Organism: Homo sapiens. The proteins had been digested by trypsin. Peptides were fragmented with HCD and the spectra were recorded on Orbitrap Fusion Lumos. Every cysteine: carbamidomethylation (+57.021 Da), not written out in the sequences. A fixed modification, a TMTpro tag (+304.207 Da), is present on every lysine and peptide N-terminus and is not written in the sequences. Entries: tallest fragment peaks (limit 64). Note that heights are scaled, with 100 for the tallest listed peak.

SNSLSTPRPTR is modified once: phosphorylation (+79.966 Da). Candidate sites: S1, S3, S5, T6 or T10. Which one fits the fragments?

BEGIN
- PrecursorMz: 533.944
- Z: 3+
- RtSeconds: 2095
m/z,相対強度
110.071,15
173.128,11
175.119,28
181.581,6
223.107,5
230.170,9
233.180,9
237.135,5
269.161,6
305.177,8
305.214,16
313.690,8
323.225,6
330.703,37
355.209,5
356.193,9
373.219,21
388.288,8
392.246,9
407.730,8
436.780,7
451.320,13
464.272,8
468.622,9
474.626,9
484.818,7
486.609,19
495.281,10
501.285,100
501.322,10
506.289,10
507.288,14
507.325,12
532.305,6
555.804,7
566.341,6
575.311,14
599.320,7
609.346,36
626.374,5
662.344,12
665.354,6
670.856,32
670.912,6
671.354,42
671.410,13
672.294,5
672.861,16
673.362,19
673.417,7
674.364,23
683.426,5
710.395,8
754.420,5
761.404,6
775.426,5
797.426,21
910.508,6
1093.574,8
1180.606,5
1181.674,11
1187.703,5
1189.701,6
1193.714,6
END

b1 at 392.246 and b2 at 506.289: consistent with S3, not with S1. A modification at S3 accounts for y7++ at 407.730 and y8++ at 464.272, whereas one at S5 does not. For y7++ at 407.730 and y8++ at 464.272, S3 gives a match and placement on T6 gives none. The site is S3, and the peptide is written SNS[Phospho]LSTPRPTR.

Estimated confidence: 0.99
Assigned peaks:
175.119 y1
373.219 y3
626.374 y5
313.690 y5++
407.730 y7++
464.272 y8++
392.246 b1
506.289 b2
355.209 y3-H2O
356.193 y3-NH3
609.346 y5-NH3
305.177 y5-NH3++
710.395 y6-NH3
797.426 y7-NH3
910.508 y8-NH3
555.804 y10-H3PO4++
575.311 b3-H3PO4
775.426 b5-H3PO4
501.285 precursor-H3PO4+++
305.214 tag ion